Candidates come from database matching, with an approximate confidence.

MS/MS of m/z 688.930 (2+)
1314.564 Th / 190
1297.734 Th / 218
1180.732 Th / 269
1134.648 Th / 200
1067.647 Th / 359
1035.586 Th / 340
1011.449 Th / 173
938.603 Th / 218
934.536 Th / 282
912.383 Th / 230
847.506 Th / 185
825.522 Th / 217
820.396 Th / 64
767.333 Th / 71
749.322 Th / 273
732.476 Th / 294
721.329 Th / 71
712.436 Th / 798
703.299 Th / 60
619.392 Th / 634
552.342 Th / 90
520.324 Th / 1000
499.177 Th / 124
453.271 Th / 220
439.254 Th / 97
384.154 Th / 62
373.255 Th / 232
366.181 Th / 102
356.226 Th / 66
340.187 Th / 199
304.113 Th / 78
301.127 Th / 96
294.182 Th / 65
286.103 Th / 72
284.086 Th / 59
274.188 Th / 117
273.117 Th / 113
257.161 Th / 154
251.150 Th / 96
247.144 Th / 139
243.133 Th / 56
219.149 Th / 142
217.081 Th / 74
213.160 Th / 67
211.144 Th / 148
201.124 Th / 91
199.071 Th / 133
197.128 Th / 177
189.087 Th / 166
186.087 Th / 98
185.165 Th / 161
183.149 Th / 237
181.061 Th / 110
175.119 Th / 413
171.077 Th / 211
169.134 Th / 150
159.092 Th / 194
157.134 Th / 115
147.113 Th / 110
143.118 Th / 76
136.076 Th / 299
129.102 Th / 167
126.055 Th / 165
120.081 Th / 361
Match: VPIELIPVEVIR (firm, 98%)
Calculated monoisotopic mass: 1375.8439 Da; Matched intensity: 26%; Bond coverage: 6 of 11; Observed mass: 1375.845 Da
Peaks accounted for: 169.134 [a2], 175.119 [y1], 197.128 [b2], 340.187 [internal-PIE], 439.254 [b4], 453.271 [internal-PIEL], 552.342 [b5], 712.436 [y6], 825.522 [y7], 938.603 [y8], 1067.647 [y9], 1180.732 [y10]

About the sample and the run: The sample: organism: Metallosphaera javensis; material: whole cells; treatment: none (host monoculture). The proteins were cleaved with trypsin. The fragmentation method was HCD, and the measurements were made on Orbitrap Exploris 480.